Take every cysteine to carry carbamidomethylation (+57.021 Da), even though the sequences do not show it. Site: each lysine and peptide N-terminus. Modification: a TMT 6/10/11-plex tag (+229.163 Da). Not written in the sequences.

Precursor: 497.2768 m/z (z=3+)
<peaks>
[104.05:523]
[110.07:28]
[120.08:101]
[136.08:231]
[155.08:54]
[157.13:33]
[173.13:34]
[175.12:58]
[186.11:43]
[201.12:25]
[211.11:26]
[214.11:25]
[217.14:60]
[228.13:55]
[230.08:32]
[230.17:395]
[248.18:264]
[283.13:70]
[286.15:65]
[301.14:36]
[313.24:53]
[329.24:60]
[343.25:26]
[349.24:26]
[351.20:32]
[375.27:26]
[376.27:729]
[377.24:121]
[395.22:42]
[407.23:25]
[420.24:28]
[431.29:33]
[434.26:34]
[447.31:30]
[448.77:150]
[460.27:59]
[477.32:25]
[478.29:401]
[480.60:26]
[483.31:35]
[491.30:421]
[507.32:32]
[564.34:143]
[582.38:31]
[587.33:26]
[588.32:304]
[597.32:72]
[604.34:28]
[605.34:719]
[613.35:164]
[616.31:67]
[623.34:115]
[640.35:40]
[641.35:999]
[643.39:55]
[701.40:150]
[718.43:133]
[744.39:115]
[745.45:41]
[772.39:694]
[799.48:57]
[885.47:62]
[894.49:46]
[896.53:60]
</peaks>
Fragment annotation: [(376.27, "y1"), (491.30, "y2"), (605.34, "y3"), (718.43, "y4"), (377.24, "b1"), (478.29, "b2"), (641.35, "b3"), (772.39, "b4"), (885.47, "b5"), (588.32, "y3-NH3"), (701.40, "y4-NH3"), (351.20, "y4-NH3++"), (460.27, "b2-H2O"), (623.34, "b3-H2O"), (349.24, "a1"), (613.35, "a3"), (744.39, "a4"), (228.13, "int(LN)"), (230.08, "int(ND)"), (104.05, "imm M"), (120.08, "imm F"), (136.08, "imm Y"), (230.17, "intact tag")]
Plausible peptides: {"FTYMLNDK": "confident"}
Mods: only the fixed ones; Chemical formula: C63[13C]8H110N12[15N]2O18S; Monoisotopic mass: 1488.8052 Da; Error: +2.2 ppm; Cleavages seen: 7 of 7; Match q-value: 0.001; From protein: HD family phosphohydrolase (DQK91_03820, A0A6P1ZL16); Taxon: Oceanidesulfovibrio marinus; Observed mass: 1488.809 Da

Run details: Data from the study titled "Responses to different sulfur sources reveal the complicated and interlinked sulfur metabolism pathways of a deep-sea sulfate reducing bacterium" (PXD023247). Sample: Oceanidesulfovibrio marinus. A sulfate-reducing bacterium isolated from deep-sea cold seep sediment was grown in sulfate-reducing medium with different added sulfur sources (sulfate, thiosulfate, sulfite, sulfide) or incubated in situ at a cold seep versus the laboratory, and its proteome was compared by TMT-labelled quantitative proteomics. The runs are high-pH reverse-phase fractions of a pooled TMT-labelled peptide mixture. Conditions of this sample: run type: fraction series; strain: CS1; material: cells. Proteolytic enzyme: trypsin. Mass spectrometer: Q Exactive Plus. Fragmentation method: HCD.